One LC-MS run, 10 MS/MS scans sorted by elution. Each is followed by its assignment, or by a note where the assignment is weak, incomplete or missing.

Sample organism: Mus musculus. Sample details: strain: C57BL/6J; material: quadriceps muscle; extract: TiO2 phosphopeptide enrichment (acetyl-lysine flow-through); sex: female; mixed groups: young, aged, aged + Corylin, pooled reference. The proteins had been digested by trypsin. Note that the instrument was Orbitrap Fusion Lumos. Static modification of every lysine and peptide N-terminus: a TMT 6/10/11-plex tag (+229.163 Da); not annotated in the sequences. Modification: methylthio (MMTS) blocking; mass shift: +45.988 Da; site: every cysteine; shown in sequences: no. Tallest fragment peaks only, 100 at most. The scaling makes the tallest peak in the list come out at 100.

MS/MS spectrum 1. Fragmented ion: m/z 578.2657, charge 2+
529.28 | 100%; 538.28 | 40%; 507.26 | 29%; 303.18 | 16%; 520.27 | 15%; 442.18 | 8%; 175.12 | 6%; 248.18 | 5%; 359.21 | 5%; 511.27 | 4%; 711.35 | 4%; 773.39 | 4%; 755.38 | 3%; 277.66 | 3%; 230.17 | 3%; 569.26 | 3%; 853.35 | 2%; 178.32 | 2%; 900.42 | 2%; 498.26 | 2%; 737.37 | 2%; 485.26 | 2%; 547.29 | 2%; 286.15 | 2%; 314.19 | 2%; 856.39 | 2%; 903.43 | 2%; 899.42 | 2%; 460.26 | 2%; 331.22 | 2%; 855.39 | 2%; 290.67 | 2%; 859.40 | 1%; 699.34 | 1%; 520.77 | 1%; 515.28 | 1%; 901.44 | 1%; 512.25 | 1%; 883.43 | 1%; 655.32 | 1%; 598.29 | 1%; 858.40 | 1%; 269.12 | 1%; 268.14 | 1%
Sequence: ETS(+79.97)PEQR
Posterior probability: 0.98
Molecular formula: C41[13C]4H76N12[15N]O20P
Species: Mus musculus
Observed mass: 1154.517 Da
Residues the ladder does not order: P4-E5
What each peak is: 175.12 y1 | 303.18 y2 | 529.28 y4 | 359.21 b1 | 460.26 b2 | 853.35 b5 | 286.15 y2-NH3 | 512.25 y4-NH3 | 598.29 y5-H3PO4 | 699.34 y6-H3PO4 | 755.38 b5-H3PO4 | 883.43 b6-H3PO4 | 331.22 a1 | 569.26 p-H2O++ | 230.17 cleaved tag

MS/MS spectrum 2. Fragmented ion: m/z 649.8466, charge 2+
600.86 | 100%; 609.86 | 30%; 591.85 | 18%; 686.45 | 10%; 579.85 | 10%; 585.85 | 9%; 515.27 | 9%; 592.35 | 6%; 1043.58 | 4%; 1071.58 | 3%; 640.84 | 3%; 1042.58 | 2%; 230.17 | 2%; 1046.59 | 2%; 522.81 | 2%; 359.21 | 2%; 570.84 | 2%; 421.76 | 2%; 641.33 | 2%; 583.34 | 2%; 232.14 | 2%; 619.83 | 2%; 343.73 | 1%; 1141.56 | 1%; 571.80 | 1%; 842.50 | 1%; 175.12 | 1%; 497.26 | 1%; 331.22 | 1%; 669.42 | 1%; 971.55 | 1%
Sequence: ESS(+79.97)PKGR
Posterior probability: 0.80
Close rivals: ES(+79.97)SPKGR - 0.15
Species: Mus musculus
Observed mass: 1297.679 Da
What each peak is (top candidate): 175.12 y1 | 232.14 y2 | 686.45 y4 | 343.73 y4++ | 359.21 b1 | 669.42 y4-NH3 | 842.50 y6-H3PO4 | 421.76 y6-H3PO4++ | 515.27 b3-H3PO4 | 331.22 a1 | 600.86 p-H3PO4++ | 640.84 p-H2O++ | 641.33 p-NH3++ | 230.17 cleaved tag

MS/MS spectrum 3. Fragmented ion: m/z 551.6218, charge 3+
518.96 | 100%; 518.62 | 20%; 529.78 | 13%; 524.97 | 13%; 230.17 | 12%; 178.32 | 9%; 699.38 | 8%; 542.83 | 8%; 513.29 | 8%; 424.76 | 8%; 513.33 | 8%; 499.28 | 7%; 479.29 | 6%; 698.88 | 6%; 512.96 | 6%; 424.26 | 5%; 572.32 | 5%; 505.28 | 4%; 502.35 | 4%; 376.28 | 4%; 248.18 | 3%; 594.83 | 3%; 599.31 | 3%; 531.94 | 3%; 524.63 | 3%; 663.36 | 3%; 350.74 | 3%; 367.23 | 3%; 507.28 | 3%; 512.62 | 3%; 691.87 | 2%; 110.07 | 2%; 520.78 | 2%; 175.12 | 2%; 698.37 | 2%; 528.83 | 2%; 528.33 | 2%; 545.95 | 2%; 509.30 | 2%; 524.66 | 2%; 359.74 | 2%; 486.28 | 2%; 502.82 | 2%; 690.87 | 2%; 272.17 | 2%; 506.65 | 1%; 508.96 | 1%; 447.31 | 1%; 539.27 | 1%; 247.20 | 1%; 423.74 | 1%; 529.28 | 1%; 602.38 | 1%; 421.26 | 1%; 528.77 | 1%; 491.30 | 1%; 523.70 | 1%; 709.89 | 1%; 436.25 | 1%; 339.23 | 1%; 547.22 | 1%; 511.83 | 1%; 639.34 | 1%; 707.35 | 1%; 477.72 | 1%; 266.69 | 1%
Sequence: HSQGS(+79.97)EVSRK
Posterior probability: 0.65
Close rivals: HS(+79.97)QGSEVSRK - 0.20; HSQGSEVS(+79.97)RK - 0.10
Species: Mus musculus
Observed mass: 1651.844 Da
What each peak is (top candidate): 376.28 y1 | 266.69 y2++ | 359.74 y4++ | 424.26 y5++ | 367.23 b1 | 639.34 b4 | 602.38 y3-NH3 | 350.74 y4-H2O++ | 594.83 y9-H3PO4++ | 436.25 b2-H2O | 339.23 a1 | 518.96 p-H3PO4+++ | 545.95 p-NH3+++ | 110.07 imm. H | 230.17 cleaved tag

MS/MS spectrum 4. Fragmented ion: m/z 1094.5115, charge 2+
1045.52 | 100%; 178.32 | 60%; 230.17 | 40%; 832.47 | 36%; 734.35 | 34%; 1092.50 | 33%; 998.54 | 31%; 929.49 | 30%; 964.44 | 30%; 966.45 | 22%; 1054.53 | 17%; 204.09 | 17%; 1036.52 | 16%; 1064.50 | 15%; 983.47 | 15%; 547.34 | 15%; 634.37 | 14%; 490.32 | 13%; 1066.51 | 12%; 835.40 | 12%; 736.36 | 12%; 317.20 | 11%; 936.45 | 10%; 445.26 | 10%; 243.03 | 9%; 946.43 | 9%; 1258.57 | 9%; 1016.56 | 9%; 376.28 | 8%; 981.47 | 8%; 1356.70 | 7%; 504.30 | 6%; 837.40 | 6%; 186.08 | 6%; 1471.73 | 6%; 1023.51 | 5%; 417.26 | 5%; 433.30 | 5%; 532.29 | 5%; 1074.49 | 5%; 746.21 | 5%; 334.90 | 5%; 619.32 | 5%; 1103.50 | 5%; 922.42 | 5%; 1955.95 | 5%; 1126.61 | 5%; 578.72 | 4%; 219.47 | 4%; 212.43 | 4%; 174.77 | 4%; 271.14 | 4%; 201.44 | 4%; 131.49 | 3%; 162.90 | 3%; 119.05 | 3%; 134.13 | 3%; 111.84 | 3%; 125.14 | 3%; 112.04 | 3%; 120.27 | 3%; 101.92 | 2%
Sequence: SQSSDTEQPS(+79.97)PTSGGGK
Posterior probability: 0.99
Molecular formula: C80[13C]8H145N22[15N]2O38P
Species: Mus musculus
Observed mass: 2187.008 Da
Residues the ladder does not order: P9-S10, P11-T12
What each peak is: 376.28 y1 | 433.30 y2 | 490.32 y3 | 547.34 y4 | 634.37 y5 | 832.47 y7 | 317.20 b1 | 445.26 b2 | 532.29 b3 | 619.32 b4 | 734.35 b5 | 835.40 b6 | 964.44 b7 | 1092.50 b8 | 981.47 y8-H2O | 998.54 y9-H3PO4 | 1356.70 y12-H3PO4 | 1471.73 y13-H3PO4 | 946.43 b7-H2O | 1074.49 b8-H2O | 1258.57 b10-H3PO4 | 417.26 a2 | 504.30 a3 | 936.45 a7 | 1064.50 a8 | 1045.52 p-H3PO4++ | 230.17 cleaved tag

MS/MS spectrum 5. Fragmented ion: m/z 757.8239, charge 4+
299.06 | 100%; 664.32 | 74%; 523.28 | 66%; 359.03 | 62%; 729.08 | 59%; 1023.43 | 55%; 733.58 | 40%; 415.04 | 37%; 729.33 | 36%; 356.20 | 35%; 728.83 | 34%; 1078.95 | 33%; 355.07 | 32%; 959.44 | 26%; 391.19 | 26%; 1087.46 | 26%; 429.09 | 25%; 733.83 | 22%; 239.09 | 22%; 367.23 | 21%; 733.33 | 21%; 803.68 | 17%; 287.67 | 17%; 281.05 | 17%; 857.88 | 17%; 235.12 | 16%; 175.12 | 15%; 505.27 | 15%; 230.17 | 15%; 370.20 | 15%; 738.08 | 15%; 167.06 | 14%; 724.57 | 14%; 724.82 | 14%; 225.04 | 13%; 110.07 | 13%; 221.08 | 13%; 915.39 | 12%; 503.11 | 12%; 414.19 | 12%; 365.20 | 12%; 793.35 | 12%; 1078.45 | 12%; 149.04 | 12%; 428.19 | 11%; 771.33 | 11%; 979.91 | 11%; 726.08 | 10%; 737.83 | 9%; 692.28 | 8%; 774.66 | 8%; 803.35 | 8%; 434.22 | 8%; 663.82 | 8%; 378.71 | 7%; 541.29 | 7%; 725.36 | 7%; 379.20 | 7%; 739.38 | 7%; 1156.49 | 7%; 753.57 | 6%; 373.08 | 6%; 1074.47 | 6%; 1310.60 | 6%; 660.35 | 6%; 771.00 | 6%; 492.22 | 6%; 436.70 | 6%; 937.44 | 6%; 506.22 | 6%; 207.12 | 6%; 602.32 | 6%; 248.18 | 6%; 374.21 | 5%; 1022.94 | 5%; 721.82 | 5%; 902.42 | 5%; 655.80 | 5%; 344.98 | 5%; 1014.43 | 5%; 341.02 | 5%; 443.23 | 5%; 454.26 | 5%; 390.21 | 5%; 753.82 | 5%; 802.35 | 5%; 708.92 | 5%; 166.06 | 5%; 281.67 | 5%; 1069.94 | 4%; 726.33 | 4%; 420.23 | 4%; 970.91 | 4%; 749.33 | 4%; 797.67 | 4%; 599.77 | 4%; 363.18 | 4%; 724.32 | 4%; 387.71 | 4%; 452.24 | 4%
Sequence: HSS(+79.97)PHQSEDEEEPRDGPLGEDSER
Posterior probability: 0.95
Molecular formula: C116[13C]4H184N36[15N]O53P
Species: Mus musculus
Observed mass: 3027.266 Da
Residues the ladder does not order: P13-R14, P17-L18, G19-E20, S22-E23
What each peak is: 175.12 y1 | 391.19 y3 | 506.22 y4 | 692.28 y6 | 902.42 y8 | 959.44 y9 | 1074.47 y10 | 664.32 y12++ | 793.35 y14++ | 857.88 y15++ | 915.39 y16++ | 979.91 y17++ | 1023.43 y18++ | 1087.46 y19++ | 771.00 y20+++ | 803.35 y21+++ | 367.23 b1 | 454.26 b2 | 428.19 b5++ | 492.22 b6++ | 1310.60 y12-NH3 | 655.80 y12-NH3++ | 970.91 y17-H2O++ | 1014.43 y18-H2O++ | 1078.45 y19-H2O++ | 1078.95 y19-NH3++ | 523.28 b3-H3PO4 | 379.20 b5-H3PO4++ | 443.23 b6-H3PO4++ | 802.35 b12-H3PO4++ | 733.33 p-H3PO4++++ | 753.57 p-NH3++++ | 363.18 int. PHQ | 110.07 imm. H | 230.17 cleaved tag | 733.58 p-H3PO4++++ 13C | 733.83 p-H3PO4++++ 13C2 | 753.82 p-NH3++++ 13C | 771.33 y20+++ 13C | 803.68 y21+++ 13C

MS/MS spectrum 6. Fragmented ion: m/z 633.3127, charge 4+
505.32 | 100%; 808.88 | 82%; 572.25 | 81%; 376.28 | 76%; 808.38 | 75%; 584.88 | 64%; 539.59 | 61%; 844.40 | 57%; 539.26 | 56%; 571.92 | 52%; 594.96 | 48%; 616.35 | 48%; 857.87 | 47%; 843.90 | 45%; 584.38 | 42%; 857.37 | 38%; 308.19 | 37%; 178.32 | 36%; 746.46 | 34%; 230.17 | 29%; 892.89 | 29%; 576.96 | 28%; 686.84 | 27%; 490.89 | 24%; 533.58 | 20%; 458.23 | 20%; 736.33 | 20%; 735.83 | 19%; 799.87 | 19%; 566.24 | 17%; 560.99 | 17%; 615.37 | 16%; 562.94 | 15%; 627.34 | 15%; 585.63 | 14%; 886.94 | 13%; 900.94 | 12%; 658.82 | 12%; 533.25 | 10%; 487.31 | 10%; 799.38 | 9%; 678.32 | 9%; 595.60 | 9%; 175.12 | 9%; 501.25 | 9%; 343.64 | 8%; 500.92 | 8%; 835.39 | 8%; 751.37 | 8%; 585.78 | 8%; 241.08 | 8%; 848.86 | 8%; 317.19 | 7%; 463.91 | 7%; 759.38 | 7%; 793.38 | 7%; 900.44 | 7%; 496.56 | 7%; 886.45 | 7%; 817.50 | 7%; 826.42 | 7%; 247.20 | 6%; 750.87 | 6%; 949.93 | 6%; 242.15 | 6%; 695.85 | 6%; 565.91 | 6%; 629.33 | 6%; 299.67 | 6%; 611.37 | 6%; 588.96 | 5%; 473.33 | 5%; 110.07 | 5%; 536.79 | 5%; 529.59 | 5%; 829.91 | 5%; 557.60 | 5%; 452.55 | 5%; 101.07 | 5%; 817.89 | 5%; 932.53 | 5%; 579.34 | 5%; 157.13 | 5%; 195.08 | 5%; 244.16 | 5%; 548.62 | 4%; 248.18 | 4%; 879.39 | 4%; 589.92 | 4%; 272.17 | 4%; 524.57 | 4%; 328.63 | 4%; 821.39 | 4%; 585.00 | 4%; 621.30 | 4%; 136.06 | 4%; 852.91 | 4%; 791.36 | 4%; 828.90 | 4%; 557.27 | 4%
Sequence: S(+79.97)RSSSRAEANDQDAIQEK
Posterior probability: 0.45
Close rivals: SRSSS(+79.97)RAEANDQDAIQEK - 0.20; SRS(+79.97)SSRAEANDQDAIQEK - 0.15; SRSS(+79.97)SRAEANDQDAIQEK - 0.15
Species: Mus musculus
Observed mass: 2529.222 Da
What each peak is (top candidate): 376.28 y1 | 505.32 y2 | 317.19 y3++ | 746.46 y4 | 817.50 y5 | 932.53 y6 | 585.78 b8++ | 621.30 b9++ | 735.83 b11++ | 490.89 b11+++ | 857.37 b13++ | 571.92 b13+++ | 892.89 b14++ | 595.60 b14+++ | 487.31 y2-H2O | 244.16 y2-H2O++ | 615.37 y3-H2O | 616.35 y3-NH3 | 308.19 y3-H2O++ | 536.79 b8-H3PO4++ | 629.33 b10-H3PO4++ | 686.84 b11-H3PO4++ | 750.87 b12-H3PO4++ | 808.38 b13-H3PO4++ | 848.86 b13-NH3++ | 843.90 b14-H3PO4++ | 900.44 b15-H3PO4++ | 242.15 int. IQ | 101.07 imm. Q | 230.17 cleaved tag | 572.25 b13+++ 13C | 736.33 b11++ 13C | 751.37 b12-H3PO4++ 13C | 808.88 b13-H3PO4++ 13C | 844.40 b14-H3PO4++ 13C | 857.87 b13++ 13C | 900.94 b15-H3PO4++ 13C

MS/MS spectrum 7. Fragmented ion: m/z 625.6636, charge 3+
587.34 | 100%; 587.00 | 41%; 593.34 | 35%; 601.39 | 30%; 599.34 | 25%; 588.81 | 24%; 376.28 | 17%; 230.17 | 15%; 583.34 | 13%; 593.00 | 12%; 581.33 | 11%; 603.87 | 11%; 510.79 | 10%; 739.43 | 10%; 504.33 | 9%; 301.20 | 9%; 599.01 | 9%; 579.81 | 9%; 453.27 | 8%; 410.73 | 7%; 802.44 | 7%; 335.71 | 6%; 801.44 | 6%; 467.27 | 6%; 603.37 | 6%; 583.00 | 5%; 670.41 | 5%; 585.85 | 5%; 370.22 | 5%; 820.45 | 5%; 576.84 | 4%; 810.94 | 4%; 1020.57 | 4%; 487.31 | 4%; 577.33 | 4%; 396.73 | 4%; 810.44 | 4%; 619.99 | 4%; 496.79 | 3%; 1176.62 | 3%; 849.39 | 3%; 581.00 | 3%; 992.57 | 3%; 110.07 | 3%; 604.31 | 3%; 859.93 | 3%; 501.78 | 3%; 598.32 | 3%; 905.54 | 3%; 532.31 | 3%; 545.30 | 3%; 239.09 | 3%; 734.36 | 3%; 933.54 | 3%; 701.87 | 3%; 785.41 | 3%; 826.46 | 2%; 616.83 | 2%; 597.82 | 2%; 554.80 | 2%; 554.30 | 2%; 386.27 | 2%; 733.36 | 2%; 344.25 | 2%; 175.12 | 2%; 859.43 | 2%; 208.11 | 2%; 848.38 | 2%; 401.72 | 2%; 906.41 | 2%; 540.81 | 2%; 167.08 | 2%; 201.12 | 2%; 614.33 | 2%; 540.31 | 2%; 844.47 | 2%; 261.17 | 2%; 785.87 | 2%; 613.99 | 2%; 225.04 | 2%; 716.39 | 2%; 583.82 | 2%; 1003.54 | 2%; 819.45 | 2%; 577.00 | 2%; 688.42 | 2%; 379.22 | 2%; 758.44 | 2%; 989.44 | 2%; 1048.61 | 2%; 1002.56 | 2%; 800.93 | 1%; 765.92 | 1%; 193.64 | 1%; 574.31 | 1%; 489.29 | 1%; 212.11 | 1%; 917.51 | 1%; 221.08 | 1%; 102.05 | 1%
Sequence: RYPSSISSS(+79.97)PQK
Posterior probability: 0.85
Close rivals: RYPSSISS(+79.97)SPQK - 0.15
Molecular formula: C73[13C]8H134N19[15N]2O27P
Observed mass: 1873.969 Da
Residues the ladder does not order: Y2-S5
What each peak is (top candidate): 376.28 y1 | 504.33 y2 | 601.39 y3 | 301.20 y3++ | 386.27 b1 | 193.64 b1++ | 820.45 b5 | 410.73 b5++ | 933.54 b6 | 467.27 b6++ | 1020.57 b7 | 510.79 b7++ | 554.30 b8++ | 487.31 y2-NH3 | 670.41 y4-H3PO4 | 335.71 y4-H3PO4++ | 379.22 y5-H3PO4++ | 844.47 y6-H3PO4 | 532.31 b2-NH3 | 716.39 b4-NH3 | 802.44 b5-H2O | 401.72 b5-H2O++ | 1002.56 b7-H2O | 1003.54 b7-NH3 | 501.78 b7-H2O++ | 545.30 b8-H2O++ | 1176.62 b9-H3PO4 | 588.81 b9-H3PO4++ | 905.54 a6 | 992.57 a7 | 593.00 p-H3PO4+++ | 619.99 p-NH3+++ | 230.17 cleaved tag | 554.80 b8++ 13C

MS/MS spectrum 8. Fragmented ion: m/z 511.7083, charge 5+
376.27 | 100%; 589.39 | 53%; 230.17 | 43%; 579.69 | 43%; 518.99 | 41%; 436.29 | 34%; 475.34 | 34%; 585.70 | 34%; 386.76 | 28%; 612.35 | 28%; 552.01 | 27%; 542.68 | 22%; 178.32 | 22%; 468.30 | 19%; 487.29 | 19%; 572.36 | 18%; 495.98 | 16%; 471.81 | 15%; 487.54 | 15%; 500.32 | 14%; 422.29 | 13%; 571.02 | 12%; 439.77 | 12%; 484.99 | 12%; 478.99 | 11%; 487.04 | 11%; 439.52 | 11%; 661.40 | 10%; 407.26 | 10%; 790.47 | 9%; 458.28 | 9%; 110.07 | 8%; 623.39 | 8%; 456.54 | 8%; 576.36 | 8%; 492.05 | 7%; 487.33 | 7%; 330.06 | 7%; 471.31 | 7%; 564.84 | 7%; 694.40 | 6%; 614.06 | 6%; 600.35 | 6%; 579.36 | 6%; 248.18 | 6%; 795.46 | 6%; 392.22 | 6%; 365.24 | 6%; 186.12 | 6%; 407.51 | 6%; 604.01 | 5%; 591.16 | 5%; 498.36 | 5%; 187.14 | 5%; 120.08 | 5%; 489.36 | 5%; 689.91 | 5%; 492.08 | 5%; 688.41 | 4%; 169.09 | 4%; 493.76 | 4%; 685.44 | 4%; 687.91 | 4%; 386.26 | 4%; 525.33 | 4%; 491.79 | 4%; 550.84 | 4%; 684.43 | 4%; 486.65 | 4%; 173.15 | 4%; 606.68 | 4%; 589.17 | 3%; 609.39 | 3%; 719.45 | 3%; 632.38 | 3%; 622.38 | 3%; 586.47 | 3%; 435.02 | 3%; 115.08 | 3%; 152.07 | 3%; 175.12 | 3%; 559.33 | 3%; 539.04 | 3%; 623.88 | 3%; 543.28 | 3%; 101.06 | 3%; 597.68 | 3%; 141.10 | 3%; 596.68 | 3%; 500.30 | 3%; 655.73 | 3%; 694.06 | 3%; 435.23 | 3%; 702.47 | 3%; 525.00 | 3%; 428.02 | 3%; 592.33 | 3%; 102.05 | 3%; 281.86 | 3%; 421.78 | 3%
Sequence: AKNVAGEKS(+79.97)VTINVK
Posterior probability: 0.75
Close rivals: AKNVAGEKSVT(+79.97)INVK - 0.25
Species: Mus musculus
Observed mass: 2553.505 Da
What each peak is (top candidate): 376.27 y1 | 475.34 y2 | 589.39 y3 | 702.47 y4 | 386.76 b3++ | 436.29 b4++ | 471.81 b5++ | 500.32 b6++ | 564.84 b7++ | 495.98 b8+++ | 694.06 b13+++ | 572.36 y3-NH3 | 685.44 y4-NH3 | 102.05 imm. E | 230.17 cleaved tag | 694.40 b13+++ 13C

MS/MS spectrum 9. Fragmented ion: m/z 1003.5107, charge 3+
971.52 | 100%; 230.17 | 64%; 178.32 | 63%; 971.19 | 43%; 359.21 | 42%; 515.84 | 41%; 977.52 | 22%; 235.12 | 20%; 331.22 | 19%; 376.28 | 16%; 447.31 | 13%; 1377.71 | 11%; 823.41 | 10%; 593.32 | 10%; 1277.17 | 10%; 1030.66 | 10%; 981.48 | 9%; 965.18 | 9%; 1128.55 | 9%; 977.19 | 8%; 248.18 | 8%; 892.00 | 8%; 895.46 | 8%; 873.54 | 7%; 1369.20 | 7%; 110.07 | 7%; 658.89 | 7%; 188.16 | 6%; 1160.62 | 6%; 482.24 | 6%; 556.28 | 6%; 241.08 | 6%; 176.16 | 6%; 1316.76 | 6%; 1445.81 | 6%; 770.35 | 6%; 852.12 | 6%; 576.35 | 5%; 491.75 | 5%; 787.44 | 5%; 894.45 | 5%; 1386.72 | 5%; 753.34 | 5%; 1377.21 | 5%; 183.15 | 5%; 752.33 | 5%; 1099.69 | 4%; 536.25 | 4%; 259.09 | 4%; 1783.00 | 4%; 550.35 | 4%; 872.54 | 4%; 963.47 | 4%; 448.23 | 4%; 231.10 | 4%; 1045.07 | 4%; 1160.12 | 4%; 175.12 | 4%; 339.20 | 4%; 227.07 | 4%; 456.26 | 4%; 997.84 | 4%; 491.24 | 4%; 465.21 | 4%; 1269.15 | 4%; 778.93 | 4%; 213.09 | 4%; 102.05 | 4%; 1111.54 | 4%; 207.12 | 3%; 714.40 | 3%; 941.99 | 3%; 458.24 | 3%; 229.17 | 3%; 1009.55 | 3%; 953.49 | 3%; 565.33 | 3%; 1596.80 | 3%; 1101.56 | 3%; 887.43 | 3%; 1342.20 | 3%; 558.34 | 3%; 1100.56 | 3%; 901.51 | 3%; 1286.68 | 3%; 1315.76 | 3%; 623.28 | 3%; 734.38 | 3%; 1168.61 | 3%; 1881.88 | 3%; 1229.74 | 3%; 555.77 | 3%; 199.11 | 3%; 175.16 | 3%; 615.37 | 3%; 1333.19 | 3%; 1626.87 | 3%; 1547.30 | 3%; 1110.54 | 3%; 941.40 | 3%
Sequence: EPHTEASFPLQESES(+79.97)PKEAK
Posterior probability: 0.99
Molecular formula: C121[13C]12H210N28[15N]3O45P
Species: Mus musculus
Observed mass: 3007.510 Da
Residues the ladder does not order: T4-E5, P9-S15, P16-K17
What each peak is: 376.28 y1 | 447.31 y2 | 576.35 y3 | 1030.66 y5 | 515.84 y5++ | 359.21 b1 | 456.26 b2 | 593.32 b3 | 823.41 b5 | 894.45 b6 | 981.48 b7 | 491.24 b7++ | 1128.55 b8 | 558.34 y3-H2O | 1099.69 y6-H3PO4 | 550.35 y6-H3PO4++ | 1315.76 y8-H3PO4 | 1783.00 y12-H3PO4 | 892.00 y12-H3PO4++ | 963.47 b7-H2O | 482.24 b7-H2O++ | 1110.54 b8-H2O | 555.77 b8-H2O++ | 331.22 a1 | 565.33 a3 | 953.49 a7 | 1100.56 a8 | 997.84 p-NH3+++ | 339.20 int. PLQ | 465.21 int. PHTE | 536.25 int. PHTEA | 623.28 int. PHTEAS | 102.05 imm. E | 110.07 imm. H | 230.17 cleaved tag | 1101.56 a8 13C | 1111.54 b8-H2O 13C

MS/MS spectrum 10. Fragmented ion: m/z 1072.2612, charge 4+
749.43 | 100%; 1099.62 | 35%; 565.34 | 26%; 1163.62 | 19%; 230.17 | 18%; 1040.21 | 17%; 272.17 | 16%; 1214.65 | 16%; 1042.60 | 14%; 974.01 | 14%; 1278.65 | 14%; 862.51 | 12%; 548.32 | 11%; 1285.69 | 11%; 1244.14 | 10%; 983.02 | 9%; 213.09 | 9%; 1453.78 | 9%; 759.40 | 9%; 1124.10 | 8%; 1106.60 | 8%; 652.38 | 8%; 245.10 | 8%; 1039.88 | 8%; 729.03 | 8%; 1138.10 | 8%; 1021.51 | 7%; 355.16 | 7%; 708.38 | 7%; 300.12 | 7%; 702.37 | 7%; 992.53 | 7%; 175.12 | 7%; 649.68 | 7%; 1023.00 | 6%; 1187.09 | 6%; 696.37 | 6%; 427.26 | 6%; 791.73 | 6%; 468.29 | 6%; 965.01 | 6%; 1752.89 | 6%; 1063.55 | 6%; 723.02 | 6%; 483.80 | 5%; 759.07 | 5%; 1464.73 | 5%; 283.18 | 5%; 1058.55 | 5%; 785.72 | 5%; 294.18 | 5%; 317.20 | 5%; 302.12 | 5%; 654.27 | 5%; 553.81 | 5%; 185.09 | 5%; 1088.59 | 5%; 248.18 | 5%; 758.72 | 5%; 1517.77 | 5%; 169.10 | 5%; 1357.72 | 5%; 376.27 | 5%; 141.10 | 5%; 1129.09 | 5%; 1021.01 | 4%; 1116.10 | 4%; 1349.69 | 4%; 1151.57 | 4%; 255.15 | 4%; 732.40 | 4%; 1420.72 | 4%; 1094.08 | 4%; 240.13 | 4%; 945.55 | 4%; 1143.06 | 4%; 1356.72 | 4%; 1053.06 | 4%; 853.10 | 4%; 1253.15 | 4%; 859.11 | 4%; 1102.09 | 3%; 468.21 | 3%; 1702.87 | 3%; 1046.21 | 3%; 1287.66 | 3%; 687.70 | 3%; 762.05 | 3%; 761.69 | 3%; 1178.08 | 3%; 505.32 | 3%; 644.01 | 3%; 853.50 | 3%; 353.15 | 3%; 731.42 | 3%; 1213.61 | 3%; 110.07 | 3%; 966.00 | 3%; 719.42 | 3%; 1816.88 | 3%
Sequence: SPLRTS(+79.97)LSSLRSEHSNGTVAPDS(+79.97)PAADGPM(+15.99)LPSPPVPR
Posterior probability: 0.15
Close rivals: SPLRTS(+79.97)LSSLRSEHS(+79.97)NGTVAPDSPAADGPM(+15.99)LPSPPVPR - 0.10; SPLRTS(+79.97)LSSLRS(+79.97)EHSNGTVAPDSPAADGPM(+15.99)LPSPPVPR - 0.05; SPLRT(+79.97)SLSSLRSEHSNGTVAPDS(+79.97)PAADGPM(+15.99)LPSPPVPR - 0.05
Observed mass: 4285.016 Da
What each peak is (top candidate): 175.12 y1 | 272.17 y2 | 468.29 y4 | 565.34 y5 | 283.18 y5++ | 652.38 y6 | 749.43 y7 | 862.51 y8 | 1106.60 y10 | 553.81 y10++ | 1163.62 y11 | 1278.65 y12 | 1349.69 y13 | 1420.72 y14 | 1517.77 y15 | 759.40 y15++ | 317.20 b1 | 1244.14 b21++ | 255.15 y2-NH3 | 548.32 y5-NH3 | 731.42 y7-H2O | 732.40 y7-NH3 | 945.55 y9-CH4SO | 992.53 y9-NH3 | 1042.60 y10-CH4SO | 1088.59 y10-H2O | 1099.62 y11-CH4SO | 1214.65 y12-CH4SO | 1285.69 y13-CH4SO | 1356.72 y14-CH4SO | 1453.78 y15-CH4SO | 853.50 b6-H3PO4 | 427.26 b6-H3PO4++ | 483.80 b7-H3PO4++ | 1023.00 b16-NH3++ | 1151.57 b19-NH3++ | 1187.09 b20-NH3++ | 141.10 int. AP-CO | 169.10 int. AP | 185.09 int. PS | 213.09 int. PD | 240.13 int. PAA | 245.10 int. PM(+15.99) | 294.18 int. PPV | 302.12 int. GPM(+15.99) | 355.16 int. PAAD | 110.07 imm. H | 230.17 cleaved tag | 1357.72 y14-CH4SO 13C